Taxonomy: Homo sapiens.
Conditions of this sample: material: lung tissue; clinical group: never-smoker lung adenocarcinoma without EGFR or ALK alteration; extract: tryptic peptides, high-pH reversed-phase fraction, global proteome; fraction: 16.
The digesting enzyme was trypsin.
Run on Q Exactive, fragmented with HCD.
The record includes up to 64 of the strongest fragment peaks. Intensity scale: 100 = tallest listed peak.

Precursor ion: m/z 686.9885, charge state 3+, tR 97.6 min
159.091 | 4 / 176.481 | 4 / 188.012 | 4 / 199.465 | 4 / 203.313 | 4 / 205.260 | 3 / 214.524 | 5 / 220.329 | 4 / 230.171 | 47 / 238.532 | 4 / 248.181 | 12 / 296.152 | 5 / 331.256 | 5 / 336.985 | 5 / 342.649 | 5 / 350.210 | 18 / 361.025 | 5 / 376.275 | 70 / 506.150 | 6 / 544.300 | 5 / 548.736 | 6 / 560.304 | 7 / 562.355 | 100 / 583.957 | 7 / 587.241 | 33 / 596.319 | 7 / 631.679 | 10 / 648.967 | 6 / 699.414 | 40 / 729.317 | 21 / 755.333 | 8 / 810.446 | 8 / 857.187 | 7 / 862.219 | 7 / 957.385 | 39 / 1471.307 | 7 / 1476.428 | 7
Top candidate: [Acetyl]-ADSRDPASDQM[Oxidation]QHWK[TMT6plex]
Est. probability: 99%
Modified residues: acetylation on the N-terminus, oxidation on M11 and a TMT 6/10/11-plex tag on K15
Elemental formula: C83[13C]4H132N25[15N]O30S
Calculated mass: 2057.9428 Da
Precursor error: +0.4 ppm
Share of listed intensity explained: 69%
Backbone bonds with an ion: 7 of 14
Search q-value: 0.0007
Order not shown by the fragments: A1-D5, S8-D9, Q10-Q12
Identified fragments: 159.091 imm(W), 230.171 cleaved tag, 342.649 b6^2, 350.210 y3^2, 376.275 y1, 562.355 y2, 587.241 b5, 699.414 y3, 755.333 b7, 810.446 y4-17, 957.385 b9